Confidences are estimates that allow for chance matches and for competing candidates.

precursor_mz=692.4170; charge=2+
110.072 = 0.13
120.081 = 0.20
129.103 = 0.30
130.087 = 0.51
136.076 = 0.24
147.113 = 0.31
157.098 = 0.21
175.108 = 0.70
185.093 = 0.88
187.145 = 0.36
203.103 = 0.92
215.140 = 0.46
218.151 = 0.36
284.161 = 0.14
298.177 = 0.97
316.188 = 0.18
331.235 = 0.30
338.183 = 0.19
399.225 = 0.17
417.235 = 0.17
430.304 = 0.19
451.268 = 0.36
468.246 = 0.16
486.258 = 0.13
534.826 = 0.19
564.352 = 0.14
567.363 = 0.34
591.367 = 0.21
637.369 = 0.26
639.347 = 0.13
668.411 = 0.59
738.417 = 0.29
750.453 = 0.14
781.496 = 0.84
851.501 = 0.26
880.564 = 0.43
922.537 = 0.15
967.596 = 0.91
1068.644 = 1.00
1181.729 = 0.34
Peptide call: TTLTSVITHVLAK (secure, 99%)
Modified residues: none | Elemental formula: C62H110N16O19 | Explained intensity: 84% | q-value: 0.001 | Measured neutral mass: 1382.819 Da
Matched peaks:
147.113: y1
218.151: y2
331.235: y3
430.304: y4
567.363: y5
668.411: y6
781.496: y7
880.564: y8
967.596: y9
1068.644: y10
534.826: y10^2
1181.729: y11
591.367: y11^2
203.103: b2
316.188: b3
417.235: b4
129.103: y1-H2O
130.087: y1-NH3
185.093: b2-H2O
298.177: b3-H2O
399.225: b4-H2O
486.258: b5-H2O
175.108: a2
187.145: internal TL-CO
215.140: internal TL
338.183: internal THV
451.268: internal VITH
110.072: imm. H

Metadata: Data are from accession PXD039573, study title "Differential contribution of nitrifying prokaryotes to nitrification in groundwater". Sample conditions: material: groundwater filter biomass (0.2 µm); setting: karstic carbonate rock aquifer groundwater; extract: phenol-chloroform protein extract, in-gel tryptic digest. Digested with trypsin. Fragmentation was carried out by HCD, with Q Exactive HF as the instrument.